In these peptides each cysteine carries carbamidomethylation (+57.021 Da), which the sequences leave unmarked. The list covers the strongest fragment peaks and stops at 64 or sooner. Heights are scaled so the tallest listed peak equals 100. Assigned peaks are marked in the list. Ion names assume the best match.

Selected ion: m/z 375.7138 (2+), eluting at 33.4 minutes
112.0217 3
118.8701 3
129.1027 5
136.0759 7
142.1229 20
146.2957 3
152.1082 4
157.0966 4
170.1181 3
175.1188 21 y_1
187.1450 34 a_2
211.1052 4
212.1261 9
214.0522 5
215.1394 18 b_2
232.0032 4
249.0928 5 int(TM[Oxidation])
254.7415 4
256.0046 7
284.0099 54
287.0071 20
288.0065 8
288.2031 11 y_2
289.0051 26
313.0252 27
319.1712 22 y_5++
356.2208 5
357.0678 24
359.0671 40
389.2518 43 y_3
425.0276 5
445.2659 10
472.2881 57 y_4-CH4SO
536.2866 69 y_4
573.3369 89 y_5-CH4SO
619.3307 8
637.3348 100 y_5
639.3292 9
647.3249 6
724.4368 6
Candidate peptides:
* ITM[Oxidation]TIR, 99%
Modifications: oxidation on M3
Chemical formula: C31H59N9O10S
Calculated mass: 749.4106 Da
Precursor mass error: +3.3 ppm
Protein: Syntenin-1 (SDCBP, O00560)
Position in protein: 186-191
Species: Homo sapiens
Neutral mass: 749.413 Da
Order not shown by the fragments: none

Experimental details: The biological material was derived from Homo sapiens. Digested with trypsin. Fragmented using HCD.